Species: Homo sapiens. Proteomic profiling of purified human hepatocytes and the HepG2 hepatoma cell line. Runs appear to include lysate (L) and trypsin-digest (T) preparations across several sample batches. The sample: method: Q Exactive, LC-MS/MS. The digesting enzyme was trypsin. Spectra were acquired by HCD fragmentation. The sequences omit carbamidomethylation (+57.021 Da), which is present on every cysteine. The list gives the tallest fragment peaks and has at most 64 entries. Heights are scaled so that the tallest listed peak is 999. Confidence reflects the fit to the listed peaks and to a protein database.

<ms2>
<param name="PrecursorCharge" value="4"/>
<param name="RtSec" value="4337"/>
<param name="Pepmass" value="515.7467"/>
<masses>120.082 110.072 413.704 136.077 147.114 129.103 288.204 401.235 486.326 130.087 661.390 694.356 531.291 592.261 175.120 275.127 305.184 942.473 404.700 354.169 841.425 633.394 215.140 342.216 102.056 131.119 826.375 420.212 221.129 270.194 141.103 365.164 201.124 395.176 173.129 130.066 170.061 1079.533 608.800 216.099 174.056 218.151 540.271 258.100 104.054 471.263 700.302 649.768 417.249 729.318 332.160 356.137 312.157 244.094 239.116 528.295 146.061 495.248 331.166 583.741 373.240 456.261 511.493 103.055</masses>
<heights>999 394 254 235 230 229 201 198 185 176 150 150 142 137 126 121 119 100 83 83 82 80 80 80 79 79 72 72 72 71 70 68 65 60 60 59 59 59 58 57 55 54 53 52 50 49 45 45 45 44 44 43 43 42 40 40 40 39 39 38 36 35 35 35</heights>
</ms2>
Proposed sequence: RIMLFTNEDNPHGN(deam)DSAK
Certainty: confident, 99%
Close rivals: n/a
Theoretical neutral mass: 2058.9429 Da
Mass error: +7.2 ppm
Bonds covered: 11 of 17
Species: Homo sapiens
Residues the ladder does not order: R1-I2, L4-F5, N7-N10, G13-N14
Peak assignments:
147.114 y1
218.151 y2
305.184 y3
420.212 y4
592.261 y6
729.318 y7
365.164 y7(2+)
826.375 y8
649.768 y12(2+)
270.194 b2
401.235 b3
661.390 b5
129.103 y1-H2O
130.087 y1-NH3
201.124 y2-NH3
583.741 y11-H2O(2+)
608.800 b10-H2O(2+)
373.240 a3
633.394 a5
511.493 precursor-NH3(4+)
216.099 internal TN
244.094 internal NE
102.056 immonium E
104.054 immonium M
110.072 immonium H
120.082 immonium F